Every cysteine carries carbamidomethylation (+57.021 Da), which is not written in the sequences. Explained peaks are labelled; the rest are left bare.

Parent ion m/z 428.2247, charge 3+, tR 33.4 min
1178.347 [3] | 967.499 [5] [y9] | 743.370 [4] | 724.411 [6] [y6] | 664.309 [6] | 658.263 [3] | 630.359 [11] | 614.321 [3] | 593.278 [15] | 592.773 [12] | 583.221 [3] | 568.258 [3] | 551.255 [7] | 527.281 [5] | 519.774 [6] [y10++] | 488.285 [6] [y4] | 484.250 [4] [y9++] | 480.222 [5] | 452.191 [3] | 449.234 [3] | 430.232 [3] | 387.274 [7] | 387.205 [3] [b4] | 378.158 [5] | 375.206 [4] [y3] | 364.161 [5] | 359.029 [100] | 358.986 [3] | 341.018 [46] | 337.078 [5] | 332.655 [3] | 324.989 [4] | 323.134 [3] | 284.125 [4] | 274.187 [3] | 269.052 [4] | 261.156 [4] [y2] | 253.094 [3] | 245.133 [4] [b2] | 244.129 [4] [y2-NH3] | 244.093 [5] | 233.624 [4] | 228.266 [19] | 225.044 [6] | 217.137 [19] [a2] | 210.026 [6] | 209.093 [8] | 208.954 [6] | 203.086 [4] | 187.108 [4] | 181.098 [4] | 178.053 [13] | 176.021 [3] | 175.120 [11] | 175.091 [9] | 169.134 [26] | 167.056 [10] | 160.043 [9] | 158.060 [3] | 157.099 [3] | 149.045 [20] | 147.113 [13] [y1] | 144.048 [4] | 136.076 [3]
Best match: IMAAGDHVINNK (90%)
Mods: none | Calculated mass: 1281.6500 Da | Error: +1.8 ppm | Bond coverage: 8 of 11 | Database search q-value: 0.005 | Observed mass: 1281.652 Da

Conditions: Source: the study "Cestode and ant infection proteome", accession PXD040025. organism=Temnothorax nylanderi. Proteolysis: trypsin. Data were collected with HCD fragmentation on Q Exactive HF.